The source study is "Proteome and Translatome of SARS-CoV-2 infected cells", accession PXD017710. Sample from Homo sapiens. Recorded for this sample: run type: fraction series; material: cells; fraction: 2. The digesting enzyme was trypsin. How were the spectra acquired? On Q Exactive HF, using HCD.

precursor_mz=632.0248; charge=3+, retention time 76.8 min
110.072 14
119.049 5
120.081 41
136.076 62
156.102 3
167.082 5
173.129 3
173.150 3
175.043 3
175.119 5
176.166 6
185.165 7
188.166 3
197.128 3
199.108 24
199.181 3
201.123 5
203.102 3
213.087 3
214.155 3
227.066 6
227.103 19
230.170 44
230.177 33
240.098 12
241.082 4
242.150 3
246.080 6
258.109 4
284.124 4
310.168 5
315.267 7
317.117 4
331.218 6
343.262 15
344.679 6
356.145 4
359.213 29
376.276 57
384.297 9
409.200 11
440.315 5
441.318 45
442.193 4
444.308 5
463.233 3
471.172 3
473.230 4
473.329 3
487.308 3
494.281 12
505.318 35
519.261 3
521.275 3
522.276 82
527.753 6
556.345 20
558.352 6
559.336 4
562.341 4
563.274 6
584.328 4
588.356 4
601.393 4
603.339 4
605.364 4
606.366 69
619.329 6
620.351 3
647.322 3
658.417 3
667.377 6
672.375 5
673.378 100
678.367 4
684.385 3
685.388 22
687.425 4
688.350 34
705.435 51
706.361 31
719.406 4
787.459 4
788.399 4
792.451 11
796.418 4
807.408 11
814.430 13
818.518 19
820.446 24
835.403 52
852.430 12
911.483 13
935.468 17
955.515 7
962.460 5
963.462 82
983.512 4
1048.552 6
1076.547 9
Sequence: [TMT6plex]-EYPSEQIIVTEK[TMT6plex] 0.99
Modifications: a TMT 6/10/11-plex tag on the N-terminus and a TMT 6/10/11-plex tag on K12
Elemental formula: C80[13C]8H142N16[15N]2O27
Calculated monoisotopic mass: 1893.0501 Da
Error: +1.3 ppm
Matched intensity: 54%
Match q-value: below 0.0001
Protein: DET1- and DDB1-associated protein 1 (DDA1, Q9BW61)
Protein's organism: Homo sapiens
Order not shown by the fragments: none
Fragment matches: 136.08: imm(Y); 173.13: int(VT-CO); 201.12: int(VT); 214.16: int(QI-CO); 230.17: cleaved tag; 240.10: int(EQ-H2O); 242.15: int(QI); 258.11: int(EQ); 331.22: a1; 359.21: b1; 376.28: y1; 442.19: int(PSEQ); 487.31: y2-H2O; 494.28: a2; 505.32: y2; 522.28: b2; 588.36: y3-H2O; 606.37: y3; 619.33: b3; 678.37: a4; 687.43: y4-H2O; 688.35: b4-H2O; 705.44: y4; 706.36: b4; 807.41: a5; 818.52: y5; 835.40: b5; 935.47: a6; 963.46: b6; 1048.55: a7; 1076.55: b7